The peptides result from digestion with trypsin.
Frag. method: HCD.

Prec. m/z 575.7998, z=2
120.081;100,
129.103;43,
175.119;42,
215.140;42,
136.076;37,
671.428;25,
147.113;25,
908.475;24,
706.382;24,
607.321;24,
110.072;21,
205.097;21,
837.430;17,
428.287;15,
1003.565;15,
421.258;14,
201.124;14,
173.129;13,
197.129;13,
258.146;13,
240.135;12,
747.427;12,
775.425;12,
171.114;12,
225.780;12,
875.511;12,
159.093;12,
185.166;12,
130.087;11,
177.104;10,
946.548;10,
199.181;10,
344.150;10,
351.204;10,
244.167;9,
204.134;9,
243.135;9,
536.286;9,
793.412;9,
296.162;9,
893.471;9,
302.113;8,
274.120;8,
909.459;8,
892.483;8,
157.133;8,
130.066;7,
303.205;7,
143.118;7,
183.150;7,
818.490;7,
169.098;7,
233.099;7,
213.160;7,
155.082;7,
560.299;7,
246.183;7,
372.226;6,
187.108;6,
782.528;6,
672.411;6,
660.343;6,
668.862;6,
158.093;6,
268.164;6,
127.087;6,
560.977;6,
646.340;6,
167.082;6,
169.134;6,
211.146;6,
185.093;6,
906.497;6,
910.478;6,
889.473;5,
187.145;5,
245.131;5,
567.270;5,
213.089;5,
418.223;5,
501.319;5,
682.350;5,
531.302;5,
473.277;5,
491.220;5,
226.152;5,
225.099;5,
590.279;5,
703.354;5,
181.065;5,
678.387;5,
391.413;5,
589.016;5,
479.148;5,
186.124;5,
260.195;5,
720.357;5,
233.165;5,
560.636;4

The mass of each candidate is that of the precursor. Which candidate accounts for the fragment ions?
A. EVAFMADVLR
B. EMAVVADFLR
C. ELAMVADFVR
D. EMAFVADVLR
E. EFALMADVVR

Chosen: C (ELAMVADFVR).

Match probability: 99%
Ions assigned:
m/z 175.12: y1
m/z 421.26: y3
m/z 536.29: y4
m/z 607.32: y5
m/z 706.38: y6
m/z 837.43: y7
m/z 908.48: y8
m/z 243.14: b2
m/z 158.09: y1-NH3
m/z 296.16: b3-H2O
m/z 215.14: a2
m/z 120.08: imm. F
Probable co-eluting peptide: SGIVDDLFVGK, 2+, precursor 575.31. Ions: y1 147.11, y2 204.13, b3 258.15, y3 303.21, y6 678.39, y7 793.41, y8 892.48